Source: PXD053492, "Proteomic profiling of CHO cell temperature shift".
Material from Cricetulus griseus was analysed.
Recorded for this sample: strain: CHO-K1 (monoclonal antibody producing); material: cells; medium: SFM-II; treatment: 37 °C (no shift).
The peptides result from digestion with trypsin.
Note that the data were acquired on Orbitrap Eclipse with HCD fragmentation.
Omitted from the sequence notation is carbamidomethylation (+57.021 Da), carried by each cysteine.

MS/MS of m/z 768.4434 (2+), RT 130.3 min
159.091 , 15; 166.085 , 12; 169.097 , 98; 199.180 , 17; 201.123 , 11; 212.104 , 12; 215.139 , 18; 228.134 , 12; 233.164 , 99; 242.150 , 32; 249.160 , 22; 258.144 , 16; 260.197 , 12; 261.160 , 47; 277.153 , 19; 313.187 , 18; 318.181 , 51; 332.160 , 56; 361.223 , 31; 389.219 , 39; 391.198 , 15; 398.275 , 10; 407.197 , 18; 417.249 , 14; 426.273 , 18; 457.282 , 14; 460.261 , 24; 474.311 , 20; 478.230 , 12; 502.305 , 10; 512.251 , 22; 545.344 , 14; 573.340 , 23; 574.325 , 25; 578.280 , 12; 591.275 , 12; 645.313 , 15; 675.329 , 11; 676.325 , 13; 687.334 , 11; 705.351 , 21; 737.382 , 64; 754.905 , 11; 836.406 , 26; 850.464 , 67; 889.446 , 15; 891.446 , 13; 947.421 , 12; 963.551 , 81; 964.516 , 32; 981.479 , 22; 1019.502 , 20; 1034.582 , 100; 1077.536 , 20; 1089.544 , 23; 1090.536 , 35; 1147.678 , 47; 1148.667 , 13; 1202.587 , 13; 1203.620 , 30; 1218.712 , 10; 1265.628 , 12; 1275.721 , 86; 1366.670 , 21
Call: FLGALALIYNEALK
Chance of being right: 0.99
PTMs: none
Elemental formula: C74H118N16O19
Calculated mass: 1534.8759 Da
Precursor mass error: -2.4 ppm
Backbone bonds with an ion: 9 of 13
Precursor neutral mass: 1534.872 Da
Stretches of unproven order: F1-L2, N10-A12, L13-K14
Explained peaks:
mz,ion
260.197,y2
574.325,y5
737.382,y6
850.464,y7
963.551,y8
1034.582,y9
1147.678,y10
1218.712,y11
1275.721,y12
261.160,b2
318.181,b3
389.219,b4
502.305,b5
573.340,b6
233.164,a2
361.223,a4
474.311,a5
545.344,a6
242.150,LGA internal
249.160,IY-CO internal
277.153,IY internal
313.187,GALA internal
391.198,IYN internal